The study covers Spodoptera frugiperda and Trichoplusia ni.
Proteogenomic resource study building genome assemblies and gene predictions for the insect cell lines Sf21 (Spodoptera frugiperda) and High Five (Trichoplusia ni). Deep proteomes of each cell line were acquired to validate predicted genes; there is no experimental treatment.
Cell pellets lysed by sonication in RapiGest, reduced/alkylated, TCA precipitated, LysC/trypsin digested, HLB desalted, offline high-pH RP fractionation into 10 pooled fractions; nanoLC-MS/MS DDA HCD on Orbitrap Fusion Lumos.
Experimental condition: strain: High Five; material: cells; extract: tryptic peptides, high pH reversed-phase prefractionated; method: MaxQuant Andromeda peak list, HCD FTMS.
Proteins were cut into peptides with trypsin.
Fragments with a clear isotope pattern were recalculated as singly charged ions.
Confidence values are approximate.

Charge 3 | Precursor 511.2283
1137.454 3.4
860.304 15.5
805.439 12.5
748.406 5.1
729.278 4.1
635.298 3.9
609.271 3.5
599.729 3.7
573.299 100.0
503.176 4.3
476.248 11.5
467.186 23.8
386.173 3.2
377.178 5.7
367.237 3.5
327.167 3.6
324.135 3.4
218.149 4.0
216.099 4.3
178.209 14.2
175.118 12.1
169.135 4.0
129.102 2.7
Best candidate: MMDHPTM(+15.99)VPVSDR, 70%; MM(+15.99)DHPTMVPVSDR, 15%; M(+15.99)MDHPTMVPVSDR, 15%
Same sequence; the site is what is uncertain.
Protein match: RNA helicase (LOC113495046, A0A7E5VM76)
Position in protein: 358-370
Species: Trichoplusia ni
Precursor neutral mass: 1530.663 Da
Fragment ions, taking the likeliest candidate: y5 (573.299), b7 (860.304), y1 (175.118), y4 (476.248), y3 (377.178), y11 2+ (635.298)